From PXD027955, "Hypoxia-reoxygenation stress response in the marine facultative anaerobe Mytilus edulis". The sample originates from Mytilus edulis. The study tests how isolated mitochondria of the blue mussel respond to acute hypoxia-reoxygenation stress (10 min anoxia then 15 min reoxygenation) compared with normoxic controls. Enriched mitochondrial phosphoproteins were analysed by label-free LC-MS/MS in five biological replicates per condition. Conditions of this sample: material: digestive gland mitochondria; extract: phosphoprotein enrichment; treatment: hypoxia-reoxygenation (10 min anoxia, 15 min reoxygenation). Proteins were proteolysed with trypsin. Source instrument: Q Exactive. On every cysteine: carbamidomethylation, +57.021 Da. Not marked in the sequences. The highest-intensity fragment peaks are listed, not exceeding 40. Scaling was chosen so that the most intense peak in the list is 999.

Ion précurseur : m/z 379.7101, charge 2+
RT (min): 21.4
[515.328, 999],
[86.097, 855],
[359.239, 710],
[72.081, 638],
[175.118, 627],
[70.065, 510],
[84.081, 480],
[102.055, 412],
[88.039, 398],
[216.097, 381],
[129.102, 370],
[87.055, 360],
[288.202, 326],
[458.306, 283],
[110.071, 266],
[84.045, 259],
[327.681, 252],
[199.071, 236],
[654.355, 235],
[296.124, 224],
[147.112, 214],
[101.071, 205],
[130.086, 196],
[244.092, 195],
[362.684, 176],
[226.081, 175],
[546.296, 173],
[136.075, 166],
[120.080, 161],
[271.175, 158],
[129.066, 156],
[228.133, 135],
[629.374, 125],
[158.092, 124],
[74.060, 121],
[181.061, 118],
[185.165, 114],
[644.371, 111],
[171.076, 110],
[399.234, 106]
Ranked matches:
* NEGVAIR | 0.99
Mods: none | Mass error: -3.4 ppm | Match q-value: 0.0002 | Protein: RP-S7 (MEDL_6582, A0A8S3QBM3) | Species: Mytilus edulis | Measured neutral mass: 757.406 Da | Residues the ladder does not order: none
Explained peaks:
[515.328, 999] (y5),
[86.097, 855] (imm L/I),
[359.239, 710] (y3),
[72.081, 638] (imm V),
[175.118, 627] (y1),
[70.065, 510] (none),
[84.081, 480] (none),
[102.055, 412] (imm E),
[88.039, 398] (none),
[216.097, 381] (a2),
[129.102, 370] (none),
[87.055, 360] (a1),
[288.202, 326] (y2),
[458.306, 283] (y4),
[110.071, 266] (none),
[84.045, 259] (imm E-H2O),
[327.681, 252] (none),
[199.071, 236] (none),
[654.355, 235] (none),
[296.124, 224] (none),
[147.112, 214] (none),
[101.071, 205] (none),
[130.086, 196] (none),
[244.092, 195] (b2),
[362.684, 176] (none),
[226.081, 175] (b2-H2O),
[546.296, 173] (none),
[136.075, 166] (none),
[120.080, 161] (none),
[271.175, 158] (y2-NH3),
[129.066, 156] (none),
[228.133, 135] (GVA internal),
[629.374, 125] (none),
[158.092, 124] (y1-NH3),
[74.060, 121] (none),
[181.061, 118] (none),
[185.165, 114] (none),
[644.371, 111] (y6),
[171.076, 110] (none),
[399.234, 106] (none)